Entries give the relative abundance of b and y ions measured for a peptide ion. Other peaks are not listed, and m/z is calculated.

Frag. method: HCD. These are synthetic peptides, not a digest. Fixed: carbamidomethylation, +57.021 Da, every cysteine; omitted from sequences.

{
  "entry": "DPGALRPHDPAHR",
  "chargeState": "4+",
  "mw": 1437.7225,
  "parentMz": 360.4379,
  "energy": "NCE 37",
  "peaks": [[844.442, 0.8, "b8"], [829.406, 4.4, "y7"], [613.829, 1.7, "y11^2"], [595.295, 4.0, "y5"], [549.799, 2.3, "y9^2"], [480.268, 100.0, "y4"], [422.725, 8.9, "b8^2"], [415.207, 3.3, "y7^2"], [383.215, 43.7, "y3"], [366.680, 3.2, "y6^2"], [341.146, 0.8, "b4"], [312.178, 34.8, "y2"], [298.151, 0.7, "y5^2"], [282.152, 3.2, "b8^3"], [277.140, 4.3, "y7^3"], [270.108, 2.2, "b3"], [240.638, 23.4, "y4^2"], [213.087, 4.5, "b2"], [199.103, 0.5, "y5^3"], [192.111, 1.6, "y3^2"], [175.119, 53.2, "y1"], [156.593, 3.9, "y2^2"]]
}

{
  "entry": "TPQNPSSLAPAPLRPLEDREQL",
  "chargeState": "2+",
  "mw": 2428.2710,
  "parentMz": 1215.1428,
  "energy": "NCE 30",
  "peaks": [[1884.981, 10.2, "b18"], [1769.954, 6.4, "b17"], [1164.619, 8.3, "y21^2"], [1149.595, 15.3, "b21^2"], [1116.093, 15.8, "y20^2"], [1085.566, 9.7, "b20^2"], [1064.537, 7.4, "b11"], [1052.063, 7.4, "y19^2"], [1021.045, 5.6, "b19^2"], [999.511, 20.9, "y8"], [995.042, 21.4, "y18^2"], [896.447, 7.3, "b9"], [802.941, 6.1, "y14^2"], [660.331, 39.6, "y5"], [545.304, 100.0, "y4"], [441.209, 12.6, "b4"]]
}

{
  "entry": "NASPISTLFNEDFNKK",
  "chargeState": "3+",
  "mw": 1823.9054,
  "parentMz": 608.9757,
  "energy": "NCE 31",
  "peaks": [[1455.748, 7.7, "y12"], [1342.664, 52.8, "y11"], [1289.601, 3.8, "b12"], [1255.632, 22.2, "y10"], [1154.584, 20.6, "y9"], [1041.500, 61.3, "y8"], [894.432, 41.5, "y7"], [855.938, 4.8, "y15^2"], [820.420, 40.3, "y14^2"], [780.389, 20.1, "y6"], [776.904, 83.9, "y13^2"], [728.378, 26.4, "y12^2"], [671.836, 66.5, "y11^2"], [671.336, 1.6, "b7"], [651.346, 24.6, "y5"], [628.320, 12.2, "y10^2"], [577.796, 9.4, "y9^2"], [536.319, 23.0, "y4"], [521.254, 11.5, "y8^2"], [483.256, 2.0, "b5"], [447.719, 7.5, "y7^2"], [389.251, 12.8, "y3"], [326.177, 1.8, "y5^2"], [275.208, 10.3, "y2"], [273.119, 29.7, "b3"], [268.663, 2.4, "y4^2"], [186.087, 100.0, "b2"], [147.113, 18.3, "y1"]]
}

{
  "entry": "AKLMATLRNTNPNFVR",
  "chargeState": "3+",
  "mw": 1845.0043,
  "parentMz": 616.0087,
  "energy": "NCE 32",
  "peaks": [[1214.667, 0.7, "b11"], [961.485, 1.8, "y8"], [887.991, 1.2, "y15^2"], [847.442, 1.1, "y7"], [823.943, 100.0, "y14^2"], [767.401, 67.5, "y13^2"], [746.394, 2.1, "y6"], [713.385, 0.4, "b13^2"], [701.881, 32.7, "y12^2"], [666.363, 10.8, "y11^2"], [632.352, 7.6, "y5"], [616.349, 11.1, "b6"], [615.839, 4.4, "y10^2"], [607.837, 1.2, "b11^2"], [559.297, 1.6, "y9^2"], [535.299, 1.1, "y4"], [515.301, 0.7, "b5"], [444.264, 2.3, "b4"], [443.271, 0.2, "b8^2"], [421.256, 0.9, "y3"], [316.679, 2.3, "y5^2"], [313.223, 11.9, "b3"], [274.187, 1.1, "y2"], [200.139, 29.4, "b2"], [175.119, 8.5, "y1"]]
}

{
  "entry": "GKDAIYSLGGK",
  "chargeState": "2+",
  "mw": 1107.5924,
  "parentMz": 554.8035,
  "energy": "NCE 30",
  "peaks": [[962.494, 5.4, "b10"], [923.483, 100.0, "y9"], [808.456, 34.1, "y8"], [737.419, 29.1, "y7"], [624.335, 56.0, "y6"], [526.293, 11.9, "y10^2"], [485.272, 10.5, "b5"], [461.272, 24.7, "y5"], [374.240, 11.6, "y4"], [372.188, 27.0, "b4"], [301.151, 26.5, "b3"], [261.156, 85.2, "y3"], [204.134, 11.5, "y2"], [186.124, 61.8, "b2"], [147.113, 40.0, "y1"]]
}

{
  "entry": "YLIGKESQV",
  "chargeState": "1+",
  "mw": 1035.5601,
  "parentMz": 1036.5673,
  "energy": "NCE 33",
  "peaks": [[919.488, 11.0, "b8"], [791.430, 16.5, "b7"], [760.420, 15.9, "y7"], [704.398, 57.6, "b6"], [647.336, 42.8, "y6"], [590.314, 22.2, "y5"], [575.355, 12.7, "b5"], [447.260, 17.0, "b4"], [390.239, 14.6, "b3"], [333.177, 8.6, "y3"], [277.155, 100.0, "b2"]]
}

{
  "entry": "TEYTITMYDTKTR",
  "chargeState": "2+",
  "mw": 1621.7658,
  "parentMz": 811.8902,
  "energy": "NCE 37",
  "peaks": [[1392.683, 13.1, "y11"], [1229.620, 27.5, "y10"], [1128.572, 36.9, "y9"], [1015.488, 100.0, "y8"], [914.440, 37.5, "y7"], [783.400, 29.4, "y6"], [620.336, 14.6, "y5"], [508.247, 6.1, "y8^2"], [505.309, 51.4, "y4"], [495.209, 9.8, "b4"], [457.724, 1.6, "y7^2"], [404.262, 6.4, "y3"], [394.161, 15.2, "b3"], [276.167, 5.0, "y2"], [231.098, 82.4, "b2"], [175.119, 15.7, "y1"]]
}

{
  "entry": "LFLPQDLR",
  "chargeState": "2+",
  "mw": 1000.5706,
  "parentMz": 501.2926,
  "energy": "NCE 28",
  "peaks": [[888.494, 5.6, "y7"], [741.425, 38.7, "y6"], [628.341, 100.0, "y5"], [531.289, 4.7, "y4"], [374.244, 7.2, "b3"], [371.216, 21.4, "y6^2"], [314.674, 27.0, "y5^2"], [288.203, 13.2, "y2"], [261.160, 76.8, "b2"], [175.119, 7.6, "y1"]]
}

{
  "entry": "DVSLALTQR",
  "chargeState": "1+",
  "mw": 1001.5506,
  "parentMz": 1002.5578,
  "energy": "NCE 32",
  "peaks": [[887.531, 100.0, "y8"], [788.462, 9.0, "y7"], [599.340, 13.1, "b6"], [588.346, 7.6, "y5"], [517.309, 6.1, "y4"], [486.256, 34.6, "b5"], [415.219, 12.0, "b4"], [404.225, 7.3, "y3"], [303.178, 10.7, "y2"], [302.135, 19.0, "b3"], [215.103, 8.0, "b2"], [175.119, 49.8, "y1"]]
}

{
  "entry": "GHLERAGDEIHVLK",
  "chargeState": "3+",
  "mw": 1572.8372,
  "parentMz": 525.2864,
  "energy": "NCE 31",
  "peaks": [[1078.528, 22.3, "b10"], [981.536, 1.1, "y9"], [965.444, 8.4, "b9"], [910.499, 1.1, "y8"], [853.478, 0.7, "y7"], [836.401, 3.3, "b8"], [758.915, 0.7, "y13^2"], [738.451, 3.8, "y6"], [714.373, 8.3, "b13^2"], [690.386, 100.0, "y12^2"], [664.353, 0.7, "b6"], [657.831, 22.9, "b12^2"], [633.844, 24.5, "y11^2"], [609.408, 2.6, "y5"], [608.297, 81.2, "b11^2"], [593.315, 0.9, "b5"], [569.322, 3.8, "y10^2"], [539.767, 16.0, "b10^2"], [496.324, 3.5, "y4"], [483.225, 11.5, "b9^2"], [437.214, 1.1, "b4"], [418.704, 5.7, "b8^2"], [369.729, 0.8, "y6^2"], [361.191, 0.6, "b7^2"], [359.265, 7.8, "y3"], [332.680, 0.8, "b6^2"], [308.172, 7.9, "b3"], [297.161, 1.6, "b5^2"], [260.197, 26.1, "y2"], [248.666, 0.9, "y4^2"], [219.111, 3.0, "b4^2"], [195.088, 55.7, "b2"], [147.113, 23.7, "y1"]]
}

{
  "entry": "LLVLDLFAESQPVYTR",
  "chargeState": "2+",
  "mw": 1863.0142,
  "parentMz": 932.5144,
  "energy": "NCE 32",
  "peaks": [[1637.853, 7.6, "y14"], [1538.785, 29.8, "y13"], [1425.701, 52.7, "y12"], [1310.674, 37.7, "y11"], [1197.590, 100.0, "y10"], [1050.521, 92.7, "y9"], [979.484, 55.6, "y8"], [885.544, 3.1, "b8"], [850.442, 53.5, "y7"], [814.507, 3.7, "b7"], [763.410, 15.5, "y6"], [667.439, 6.0, "b6"], [635.351, 74.0, "y5"], [554.355, 26.2, "b5"], [439.328, 5.4, "b4"], [439.230, 16.5, "y3"], [326.244, 40.4, "b3"], [276.167, 16.7, "y2"], [227.175, 80.2, "b2"], [175.119, 11.4, "y1"]]
}

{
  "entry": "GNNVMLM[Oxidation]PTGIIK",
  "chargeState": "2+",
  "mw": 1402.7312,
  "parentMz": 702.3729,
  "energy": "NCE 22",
  "peaks": [[1257.633, 4.4, "b12"], [1232.674, 2.3, "y11"], [1144.549, 4.2, "b11"], [1118.631, 12.3, "y10"], [1031.465, 0.5, "b10"], [1019.563, 100.0, "y9"], [974.443, 1.2, "b9"], [888.522, 46.8, "y8"], [775.438, 35.5, "y7"], [673.862, 1.1, "y12^2"], [629.308, 10.9, "b6"], [628.403, 54.4, "y6"], [616.841, 11.8, "y11^2"], [559.819, 3.5, "y10^2"], [531.350, 0.8, "y5"], [516.224, 12.2, "b5"], [510.285, 3.7, "y9^2"], [444.765, 0.8, "y8^2"], [430.302, 4.8, "y4"], [385.183, 43.6, "b4"], [373.281, 1.3, "y3"], [286.115, 26.7, "b3"], [260.197, 9.3, "y2"], [172.072, 7.1, "b2"], [147.113, 6.9, "y1"]]
}

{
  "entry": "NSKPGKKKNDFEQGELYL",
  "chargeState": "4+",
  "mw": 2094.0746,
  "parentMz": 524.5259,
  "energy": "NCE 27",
  "peaks": [[900.966, 55.2, "b16^2"], [844.424, 79.4, "b15^2"], [779.902, 7.3, "b14^2"], [751.392, 7.7, "b13^2"], [687.362, 6.2, "b12^2"], [655.334, 25.5, "b17^3"], [632.007, 3.0, "y16^3"], [622.841, 2.4, "b11^2"], [612.346, 2.3, "b6"], [600.979, 82.2, "b16^3"], [594.313, 2.6, "y5"], [589.309, 3.3, "y15^3"], [563.285, 93.4, "b15^3"], [549.307, 2.9, "b10^2"], [520.271, 13.6, "b14^3"], [501.263, 5.3, "b13^3"], [458.577, 2.3, "b12^3"], [370.724, 1.2, "b7^2"], [330.177, 4.2, "b3"], [295.165, 31.3, "y2"], [202.082, 3.4, "b2"], [132.102, 100.0, "y1"]]
}